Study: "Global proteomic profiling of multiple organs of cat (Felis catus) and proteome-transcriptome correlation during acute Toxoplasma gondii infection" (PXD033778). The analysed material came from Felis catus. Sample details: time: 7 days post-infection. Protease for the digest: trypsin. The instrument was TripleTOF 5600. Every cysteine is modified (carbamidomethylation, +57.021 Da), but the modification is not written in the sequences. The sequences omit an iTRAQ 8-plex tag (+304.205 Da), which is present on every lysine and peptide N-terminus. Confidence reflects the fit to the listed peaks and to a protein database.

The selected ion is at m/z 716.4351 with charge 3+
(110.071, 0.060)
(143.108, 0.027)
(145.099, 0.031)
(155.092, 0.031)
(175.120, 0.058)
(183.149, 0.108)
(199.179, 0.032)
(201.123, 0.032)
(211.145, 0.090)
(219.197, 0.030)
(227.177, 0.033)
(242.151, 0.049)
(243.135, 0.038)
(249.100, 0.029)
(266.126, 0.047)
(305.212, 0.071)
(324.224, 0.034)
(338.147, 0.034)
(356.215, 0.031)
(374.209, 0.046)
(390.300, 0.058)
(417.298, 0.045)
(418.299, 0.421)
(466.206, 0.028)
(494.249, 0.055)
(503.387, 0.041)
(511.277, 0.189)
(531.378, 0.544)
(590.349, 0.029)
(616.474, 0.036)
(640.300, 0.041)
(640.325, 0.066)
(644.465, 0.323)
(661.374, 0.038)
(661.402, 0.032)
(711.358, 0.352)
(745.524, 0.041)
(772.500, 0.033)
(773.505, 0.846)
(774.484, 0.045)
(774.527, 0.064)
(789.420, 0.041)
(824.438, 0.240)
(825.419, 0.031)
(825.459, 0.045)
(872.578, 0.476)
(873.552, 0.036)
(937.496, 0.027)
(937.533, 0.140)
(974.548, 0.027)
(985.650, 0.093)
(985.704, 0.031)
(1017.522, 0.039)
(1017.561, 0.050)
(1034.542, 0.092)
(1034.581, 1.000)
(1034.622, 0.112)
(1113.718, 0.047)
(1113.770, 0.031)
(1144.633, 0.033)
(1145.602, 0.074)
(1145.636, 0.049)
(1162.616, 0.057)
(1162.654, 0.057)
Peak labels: 110.071 [Imm-H], 175.120 [y1], 183.149 [PL-CO internal], 199.179 [LI-CO internal], 211.145 [PL internal], 227.177 [LI internal], 242.151 [LQ internal], 243.135 [IE internal], 266.126 [HQ internal], 305.212 [cleaved tag], 338.147 [AEH internal], 374.209 [y3], 390.300 [a1], 418.299 [b1], 466.206 [AEHQ internal], 494.249 [y4-NH3], 503.387 [a2], 511.277 [y4], 531.378 [b2], 616.474 [a3], 640.325 [y5], 644.465 [b3], 711.358 [y6], 773.505 [b4], 824.438 [y7], 872.578 [b5], 937.533 [y8], 985.650 [b6], 1017.561 [y9-NH3], 1034.581 [y9], 1113.718 [b7], 1144.633 [y10-H2O], 1145.602 [y10-NH3], 1162.616 [y10]
Call: ILIEVLQPLIAEHQAR
Estimated probability: 99%
Other candidates: none found
PTMs: only the fixed ones | Theoretical neutral mass: 2146.2781 Da | Mass error: +2.5 ppm | Share of listed intensity explained: 83% | Bonds covered: 14 of 15 | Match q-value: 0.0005 | Measured neutral mass: 2146.283 Da | Order not shown by the fragments: Q14-A15